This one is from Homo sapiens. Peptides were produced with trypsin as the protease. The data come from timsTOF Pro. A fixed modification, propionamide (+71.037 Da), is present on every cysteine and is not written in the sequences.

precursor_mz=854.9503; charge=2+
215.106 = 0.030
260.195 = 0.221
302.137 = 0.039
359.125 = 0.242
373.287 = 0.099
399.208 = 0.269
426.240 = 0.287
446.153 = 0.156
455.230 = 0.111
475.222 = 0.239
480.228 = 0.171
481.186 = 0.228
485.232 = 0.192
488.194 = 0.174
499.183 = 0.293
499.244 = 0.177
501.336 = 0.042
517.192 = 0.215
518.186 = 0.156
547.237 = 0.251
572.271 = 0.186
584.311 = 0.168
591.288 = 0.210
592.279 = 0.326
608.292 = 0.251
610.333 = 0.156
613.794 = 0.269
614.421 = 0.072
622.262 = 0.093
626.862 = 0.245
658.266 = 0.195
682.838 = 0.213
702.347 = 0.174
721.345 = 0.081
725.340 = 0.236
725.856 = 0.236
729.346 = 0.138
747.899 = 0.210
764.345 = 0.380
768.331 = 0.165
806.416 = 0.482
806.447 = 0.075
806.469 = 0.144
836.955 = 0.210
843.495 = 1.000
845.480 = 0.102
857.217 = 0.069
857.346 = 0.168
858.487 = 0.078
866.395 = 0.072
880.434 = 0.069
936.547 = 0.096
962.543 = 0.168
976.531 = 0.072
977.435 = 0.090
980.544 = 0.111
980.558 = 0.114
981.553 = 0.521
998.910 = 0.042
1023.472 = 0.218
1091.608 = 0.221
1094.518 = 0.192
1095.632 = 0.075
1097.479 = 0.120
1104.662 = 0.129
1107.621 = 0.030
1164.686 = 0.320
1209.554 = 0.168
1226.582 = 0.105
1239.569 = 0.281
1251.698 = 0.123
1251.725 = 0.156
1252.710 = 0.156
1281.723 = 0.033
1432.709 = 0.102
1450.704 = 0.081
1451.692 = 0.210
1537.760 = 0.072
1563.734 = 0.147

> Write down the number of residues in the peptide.
Residues: 15.

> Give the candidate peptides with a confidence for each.
VDQDSALHNDLQILK, probability 99%

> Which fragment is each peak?
215.106 is b2, 260.195 is y2, 373.287 is y3, 446.153 is internal-DQDS, 501.336 is y4, 614.421 is y5, 725.340 is b13++, 729.346 is b7, 747.899 is y13++, 843.495 is y7, 866.395 is b8, 962.543 is y8-H2O, 980.558 is y8, 1164.686 is y10, 1251.698 is y11, 1252.710 is y11 isotope

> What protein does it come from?
Ubiquitin-conjugating enzyme E2 Q1 (UBE2Q1, Q7Z7E8), residues 293 to 307.

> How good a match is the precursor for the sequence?
The theoretical m/z is 854.9469, which gives an error of +4.0 ppm.

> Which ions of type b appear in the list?
b2, b7, b8 and b13.

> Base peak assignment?
m/z 843.495, ion y7, the last 7 residues (NDLQILK), charge 1+.